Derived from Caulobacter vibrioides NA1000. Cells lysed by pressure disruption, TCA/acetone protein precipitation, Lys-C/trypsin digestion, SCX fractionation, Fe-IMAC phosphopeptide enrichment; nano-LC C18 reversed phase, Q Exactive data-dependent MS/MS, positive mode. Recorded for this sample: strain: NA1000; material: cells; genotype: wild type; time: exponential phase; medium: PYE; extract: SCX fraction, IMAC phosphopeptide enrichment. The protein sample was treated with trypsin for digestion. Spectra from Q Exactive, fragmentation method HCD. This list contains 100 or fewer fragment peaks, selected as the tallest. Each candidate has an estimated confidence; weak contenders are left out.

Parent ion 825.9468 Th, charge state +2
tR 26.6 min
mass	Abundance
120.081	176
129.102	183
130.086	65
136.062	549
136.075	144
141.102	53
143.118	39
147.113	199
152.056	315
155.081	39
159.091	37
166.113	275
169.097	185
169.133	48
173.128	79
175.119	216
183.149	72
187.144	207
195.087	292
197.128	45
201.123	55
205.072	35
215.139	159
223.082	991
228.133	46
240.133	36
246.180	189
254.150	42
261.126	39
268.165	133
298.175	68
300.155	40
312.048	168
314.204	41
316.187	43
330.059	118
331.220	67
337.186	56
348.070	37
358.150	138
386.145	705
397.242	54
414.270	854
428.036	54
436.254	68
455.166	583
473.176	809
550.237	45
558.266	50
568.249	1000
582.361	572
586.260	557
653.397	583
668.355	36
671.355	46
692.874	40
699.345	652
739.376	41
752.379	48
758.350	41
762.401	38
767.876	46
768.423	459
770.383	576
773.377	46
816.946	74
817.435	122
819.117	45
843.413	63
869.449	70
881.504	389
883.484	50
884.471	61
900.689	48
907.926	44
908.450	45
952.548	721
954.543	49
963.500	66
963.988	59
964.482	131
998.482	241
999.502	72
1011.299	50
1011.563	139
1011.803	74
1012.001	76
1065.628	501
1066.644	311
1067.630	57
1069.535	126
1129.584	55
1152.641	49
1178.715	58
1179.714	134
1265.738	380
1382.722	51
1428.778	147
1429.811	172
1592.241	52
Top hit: (+27.99)-GHYSLLAIDAPAPAVK [90%]
Formula: C76H119N19O22; Calculated monoisotopic mass: 1649.8777 Da; Error: +0.8 ppm; Bonds covered: 12 of 15; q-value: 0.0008; Protein's organism: Caulobacter vibrioides; Precursor neutral mass: 1649.879 Da
Fragment assignments:
- 147.113: y1
- 246.180: y2
- 414.270: y4
- 582.361: y6
- 653.397: y7
- 768.423: y8
- 881.504: y9
- 952.548: y10
- 1065.628: y11
- 1178.715: y12
- 1265.738: y13
- 223.082: b2
- 386.145: b3
- 473.176: b4
- 586.260: b5
- 699.345: b6
- 770.383: b7
- 1069.535: b10
- 129.102: y1-H2O
- 130.086: y1-NH3
- 397.242: y4-NH3
- 205.072: b2-H2O
- 455.166: b4-H2O
- 568.249: b5-H2O
- 195.087: a2
- 358.150: a3
- 558.266: a5
- 816.946: p-H2O 2+
- 817.435: p-NH3 2+
- 141.102: internal AP-CO
- 169.097: internal AP
- 173.128: internal SL-CO
- 201.123: internal SL
- 240.133: internal APA
- 268.165: internal PAV
- 300.155: internal AID
- 314.204: internal SLL
- 337.186: internal APAP
- 436.254: internal PAPAV
- 136.075: imm. Y